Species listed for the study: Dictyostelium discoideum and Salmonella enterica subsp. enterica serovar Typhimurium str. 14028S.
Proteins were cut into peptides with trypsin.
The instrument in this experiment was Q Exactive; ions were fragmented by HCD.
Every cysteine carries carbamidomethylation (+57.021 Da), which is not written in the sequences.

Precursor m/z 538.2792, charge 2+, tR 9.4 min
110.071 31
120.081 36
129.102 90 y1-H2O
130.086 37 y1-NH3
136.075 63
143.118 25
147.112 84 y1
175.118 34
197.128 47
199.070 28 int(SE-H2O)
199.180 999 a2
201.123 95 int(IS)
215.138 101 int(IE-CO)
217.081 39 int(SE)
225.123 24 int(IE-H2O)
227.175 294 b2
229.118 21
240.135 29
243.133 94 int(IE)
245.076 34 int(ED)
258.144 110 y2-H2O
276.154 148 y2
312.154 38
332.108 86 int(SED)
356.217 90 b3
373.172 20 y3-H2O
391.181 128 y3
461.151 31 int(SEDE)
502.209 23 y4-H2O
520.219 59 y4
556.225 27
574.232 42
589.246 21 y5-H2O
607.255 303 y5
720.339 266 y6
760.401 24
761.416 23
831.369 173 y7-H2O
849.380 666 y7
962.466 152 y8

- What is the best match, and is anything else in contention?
    IIEISEDEK: high

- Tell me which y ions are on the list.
  y1, y2, y3, y4, y5, y6, y7 and y8.